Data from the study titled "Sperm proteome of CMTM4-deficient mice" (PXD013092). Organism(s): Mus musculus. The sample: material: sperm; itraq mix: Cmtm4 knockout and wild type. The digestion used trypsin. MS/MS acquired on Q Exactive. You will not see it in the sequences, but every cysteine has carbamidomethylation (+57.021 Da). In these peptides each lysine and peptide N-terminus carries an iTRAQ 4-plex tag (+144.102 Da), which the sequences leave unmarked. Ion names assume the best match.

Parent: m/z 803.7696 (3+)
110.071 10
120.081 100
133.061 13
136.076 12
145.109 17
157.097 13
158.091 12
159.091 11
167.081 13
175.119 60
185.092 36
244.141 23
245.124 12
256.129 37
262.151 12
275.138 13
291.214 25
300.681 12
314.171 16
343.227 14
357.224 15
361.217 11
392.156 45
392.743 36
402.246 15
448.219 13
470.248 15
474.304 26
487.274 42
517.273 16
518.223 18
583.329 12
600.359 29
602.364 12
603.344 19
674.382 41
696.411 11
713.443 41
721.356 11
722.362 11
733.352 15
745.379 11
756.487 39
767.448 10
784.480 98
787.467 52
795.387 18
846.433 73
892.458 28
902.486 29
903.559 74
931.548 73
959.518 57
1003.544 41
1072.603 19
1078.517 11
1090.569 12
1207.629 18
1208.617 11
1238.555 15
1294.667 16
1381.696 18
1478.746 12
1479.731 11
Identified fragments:
175.12,y1 +R
262.15,y2 +S
361.22,y3 +V
474.30,y4 +I
603.34,y5 +E
674.38,y6 +A
787.47,y7 +L
902.49,y8 +D
1003.54,y9 +T
1207.63,y11 +GF
1294.67,y12 +S
1381.70,y13 +S
1478.75,y14 +P
487.27,b3 +RAD
244.14,b3²⁺
600.36,b4 +I
300.68,b4²⁺
713.44,b5 +L
357.22,b5²⁺
784.48,b6 +A
392.74,b6²⁺
931.55,b7 +F
158.09,y1-NH3
245.12,y2-NH3
470.25,b3-NH3
583.33,b4-NH3
696.41,b5-NH3
767.45,b6-NH3
756.49,a6
903.56,a7
157.10,internal-PS-CO
167.08,internal-PS-H2O
185.09,internal-PS
314.17,internal-LAE
120.08,Imm-F
145.11,intact tag
Sequence: RADILAFPSSGFTDLAEIVSR - very strong, 99%
Molecular formula: C105[13C]3H173N28[15N]O33 | Monoisotopic mass: 2408.2822 Da | Precursor error: +2.0 ppm | Intensity explained: 66% | From protein: Patatin-like phospholipase domain-containing protein 6 (Pnpla6, Q3TRM4) | Position in protein: 1260-1280 | Species: Mus musculus | Measured neutral mass: 2408.287 Da | Residues whose order the peaks leave open: R1-D3, G11-F12